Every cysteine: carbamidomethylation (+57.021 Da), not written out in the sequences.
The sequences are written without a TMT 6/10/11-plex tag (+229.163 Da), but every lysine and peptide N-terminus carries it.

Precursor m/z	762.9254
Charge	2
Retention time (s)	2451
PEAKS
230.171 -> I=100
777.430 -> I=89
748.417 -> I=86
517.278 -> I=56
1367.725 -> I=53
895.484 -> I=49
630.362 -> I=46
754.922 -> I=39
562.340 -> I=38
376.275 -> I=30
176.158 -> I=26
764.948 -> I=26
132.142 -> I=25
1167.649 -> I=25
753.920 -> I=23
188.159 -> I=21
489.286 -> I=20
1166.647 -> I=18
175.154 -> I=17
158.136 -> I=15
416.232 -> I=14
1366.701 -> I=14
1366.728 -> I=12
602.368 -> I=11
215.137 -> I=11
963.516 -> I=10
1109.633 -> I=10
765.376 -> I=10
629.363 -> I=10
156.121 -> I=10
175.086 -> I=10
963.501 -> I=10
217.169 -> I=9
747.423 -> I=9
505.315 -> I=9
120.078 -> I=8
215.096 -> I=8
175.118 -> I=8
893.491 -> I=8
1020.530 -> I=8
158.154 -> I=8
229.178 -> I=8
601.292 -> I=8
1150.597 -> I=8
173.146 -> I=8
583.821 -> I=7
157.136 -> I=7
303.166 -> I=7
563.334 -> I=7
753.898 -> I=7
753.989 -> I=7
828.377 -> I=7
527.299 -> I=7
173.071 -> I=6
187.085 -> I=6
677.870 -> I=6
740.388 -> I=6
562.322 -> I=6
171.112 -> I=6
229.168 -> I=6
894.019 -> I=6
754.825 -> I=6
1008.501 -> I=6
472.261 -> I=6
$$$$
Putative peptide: EGTIFWGEK, confident, 99%
Modified residues: only the fixed ones
Molecular formula: C66[13C]8H111N13[15N]2O19
Intensity explained: 57%
Bond coverage: 8 of 8
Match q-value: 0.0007
Order taken from the database: none
Explained peaks: 376.275 is y1 | 505.315 is y2 | 562.340 is y3 | 748.417 is y4 | 895.484 is y5 | 1166.647 is y8 | 583.821 is y8 2+ | 416.232 is b2 | 517.278 is b3 | 630.362 is b4 | 777.430 is b5 | 963.516 is b6 | 1020.530 is b7 | 489.286 is a3 | 602.368 is a4 | 753.920 is precursor-H2O 2+ | 215.137 is internal TI | 120.078 is imm(F) | 230.171 is intact tag | 1167.649 is y8 M+1

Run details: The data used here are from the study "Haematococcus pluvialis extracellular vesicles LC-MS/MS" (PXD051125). Sample details: organism: Haematococcus pluvialis; material: extracellular vesicles from culture medium; treatment: high light (350 µmol/m2/s) and sodium acetate (45 mM) stress; extract: exosome protein extraction kit, tryptic peptides; method: TMT labelling, HPLC fractionation, LC-MS/MS. Protease for the digest: trypsin.